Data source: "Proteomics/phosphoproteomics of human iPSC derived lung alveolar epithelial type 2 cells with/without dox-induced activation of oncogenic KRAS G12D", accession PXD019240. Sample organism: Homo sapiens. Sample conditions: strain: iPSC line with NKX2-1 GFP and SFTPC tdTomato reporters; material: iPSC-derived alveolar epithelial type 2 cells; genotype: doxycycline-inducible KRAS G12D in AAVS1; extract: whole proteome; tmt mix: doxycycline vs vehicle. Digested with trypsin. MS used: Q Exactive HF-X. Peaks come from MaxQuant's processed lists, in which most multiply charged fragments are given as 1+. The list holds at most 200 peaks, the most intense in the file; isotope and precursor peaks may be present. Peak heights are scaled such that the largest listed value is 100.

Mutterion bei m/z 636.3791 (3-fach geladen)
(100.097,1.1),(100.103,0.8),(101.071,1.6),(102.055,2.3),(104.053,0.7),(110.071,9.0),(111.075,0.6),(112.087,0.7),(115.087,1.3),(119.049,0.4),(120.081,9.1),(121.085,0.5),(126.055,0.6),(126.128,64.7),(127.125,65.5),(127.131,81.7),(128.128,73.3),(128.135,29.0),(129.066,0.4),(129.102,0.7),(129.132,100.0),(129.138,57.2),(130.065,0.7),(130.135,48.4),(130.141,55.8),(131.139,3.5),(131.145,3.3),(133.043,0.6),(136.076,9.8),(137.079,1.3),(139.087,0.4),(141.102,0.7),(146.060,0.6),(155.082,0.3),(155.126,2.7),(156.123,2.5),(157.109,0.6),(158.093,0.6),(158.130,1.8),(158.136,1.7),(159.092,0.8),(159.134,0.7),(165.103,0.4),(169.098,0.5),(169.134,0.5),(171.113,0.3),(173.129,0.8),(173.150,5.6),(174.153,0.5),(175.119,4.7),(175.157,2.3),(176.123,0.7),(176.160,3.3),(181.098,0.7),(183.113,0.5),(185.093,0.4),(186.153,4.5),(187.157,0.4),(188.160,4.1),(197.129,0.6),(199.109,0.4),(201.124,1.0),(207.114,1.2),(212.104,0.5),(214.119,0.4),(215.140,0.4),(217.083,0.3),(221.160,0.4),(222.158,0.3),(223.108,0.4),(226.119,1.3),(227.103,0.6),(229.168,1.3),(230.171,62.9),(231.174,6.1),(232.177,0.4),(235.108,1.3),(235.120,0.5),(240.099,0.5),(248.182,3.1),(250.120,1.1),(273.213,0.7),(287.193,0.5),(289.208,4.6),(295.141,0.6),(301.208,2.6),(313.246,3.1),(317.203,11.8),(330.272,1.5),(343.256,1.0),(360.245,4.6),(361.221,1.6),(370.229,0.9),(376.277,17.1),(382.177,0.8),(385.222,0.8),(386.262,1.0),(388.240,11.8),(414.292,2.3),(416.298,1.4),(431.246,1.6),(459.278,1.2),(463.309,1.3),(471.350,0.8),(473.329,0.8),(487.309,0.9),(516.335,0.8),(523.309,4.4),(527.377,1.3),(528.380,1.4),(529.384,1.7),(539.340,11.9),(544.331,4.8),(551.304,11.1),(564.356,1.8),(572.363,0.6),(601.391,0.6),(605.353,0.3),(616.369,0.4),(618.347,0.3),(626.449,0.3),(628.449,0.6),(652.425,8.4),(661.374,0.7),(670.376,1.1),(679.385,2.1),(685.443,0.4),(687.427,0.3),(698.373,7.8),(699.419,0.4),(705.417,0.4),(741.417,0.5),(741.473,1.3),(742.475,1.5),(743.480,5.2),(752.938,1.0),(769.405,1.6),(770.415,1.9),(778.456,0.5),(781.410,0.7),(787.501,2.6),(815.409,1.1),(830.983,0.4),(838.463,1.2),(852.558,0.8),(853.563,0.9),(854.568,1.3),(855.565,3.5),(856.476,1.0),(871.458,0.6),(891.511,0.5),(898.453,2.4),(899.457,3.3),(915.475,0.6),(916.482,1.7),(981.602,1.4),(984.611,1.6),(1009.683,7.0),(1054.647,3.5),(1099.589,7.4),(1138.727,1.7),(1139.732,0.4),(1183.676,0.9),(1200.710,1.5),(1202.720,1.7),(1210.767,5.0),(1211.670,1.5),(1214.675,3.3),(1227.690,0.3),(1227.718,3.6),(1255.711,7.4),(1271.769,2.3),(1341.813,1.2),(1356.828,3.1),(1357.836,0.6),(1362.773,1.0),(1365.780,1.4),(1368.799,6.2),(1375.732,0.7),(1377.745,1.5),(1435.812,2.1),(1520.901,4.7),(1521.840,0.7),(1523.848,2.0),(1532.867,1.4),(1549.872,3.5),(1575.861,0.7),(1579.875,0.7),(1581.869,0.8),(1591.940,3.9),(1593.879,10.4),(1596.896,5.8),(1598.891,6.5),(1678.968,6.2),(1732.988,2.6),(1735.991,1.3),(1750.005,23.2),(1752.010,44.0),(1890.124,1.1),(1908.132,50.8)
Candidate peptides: {"[+229.1629]-SAYFAEK[+229.1629]LYK[+229.1629]": "secure, 99%"}
Monoisotopic mass: 1906.1173 Da | Error: -0.9 ppm | Intensity explained: 69% | Bonds covered: 9 of 9 | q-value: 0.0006 | Protein: Annexin A4 (ANXA4, P09525) | Species: Homo sapiens | Measured neutral mass: 1906.115 Da
Labelled peaks:
  376.28 y1
  539.34 y2
  652.43 y3
  1009.68 y4
  1138.73 y5
  1356.83 y7
  317.20 b1
  388.24 b2
  551.30 b3
  698.37 b4
  769.41 b5
  898.45 b6
  1255.71 b7
  1368.80 b8
  370.23 b2-H2O
  289.21 a1
  360.25 a2
  523.31 a3
  670.38 a4
  741.42 a5
  1227.72 a7
  382.18 internal AYF
  705.42 internal FAEK[+229.1629]
  102.06 Imm-E
  120.08 Imm-F
  136.08 Imm-Y
  230.17 intact tag
  126.13 reporter ion
  127.13 reporter ion
  127.13 reporter ion
  128.13 reporter ion
  128.14 reporter ion
  129.13 reporter ion
  129.14 reporter ion
  130.14 reporter ion
  130.14 reporter ion
  131.14 reporter ion
  131.15 reporter ion
  121.09 Imm-F isotope
  137.08 Imm-Y isotope
  231.17 intact tag isotope
  232.18 intact tag 2nd isotope
  1139.73 y5 isotope
  1357.84 y7 isotope